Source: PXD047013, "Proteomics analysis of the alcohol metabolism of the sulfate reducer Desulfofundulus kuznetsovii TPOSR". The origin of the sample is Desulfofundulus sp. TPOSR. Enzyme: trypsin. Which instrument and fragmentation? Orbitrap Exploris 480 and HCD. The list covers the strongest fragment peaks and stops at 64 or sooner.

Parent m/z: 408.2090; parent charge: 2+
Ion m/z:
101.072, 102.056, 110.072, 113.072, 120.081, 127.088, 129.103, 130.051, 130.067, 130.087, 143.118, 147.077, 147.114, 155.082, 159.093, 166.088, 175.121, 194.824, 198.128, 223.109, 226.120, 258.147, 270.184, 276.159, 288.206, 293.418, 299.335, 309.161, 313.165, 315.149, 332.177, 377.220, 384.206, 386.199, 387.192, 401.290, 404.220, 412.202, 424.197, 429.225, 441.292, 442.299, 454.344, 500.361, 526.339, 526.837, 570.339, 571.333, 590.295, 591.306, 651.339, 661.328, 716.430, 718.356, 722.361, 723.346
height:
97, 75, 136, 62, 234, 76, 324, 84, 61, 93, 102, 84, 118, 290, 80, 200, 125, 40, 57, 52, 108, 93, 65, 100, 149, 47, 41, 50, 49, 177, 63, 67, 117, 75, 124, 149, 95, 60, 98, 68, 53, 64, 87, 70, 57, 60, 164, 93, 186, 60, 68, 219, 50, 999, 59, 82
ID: PGAWQEK
Confidence: very strong, 99%
Theoretical neutral mass: 814.3974 Da; Backbone bonds with an ion: 6 of 6; Measured neutral mass: 814.403 Da; Order taken from the database: none
Assignments:
m/z 147.114: y1
m/z 276.159: y2
m/z 404.220: y3
m/z 590.295: y4
m/z 661.328: y5
m/z 718.356: y6
m/z 155.082: b2
m/z 226.120: b3
m/z 412.202: b4
m/z 129.103: y1-H2O
m/z 130.087: y1-NH3
m/z 258.147: y2-H2O
m/z 386.199: y3-H2O
m/z 387.192: y3-NH3
m/z 127.088: a2
m/z 198.128: a3
m/z 384.206: a4
m/z 315.149: internal WQ
m/z 101.072: imm(Q)
m/z 102.056: imm(E)
m/z 159.093: imm(W)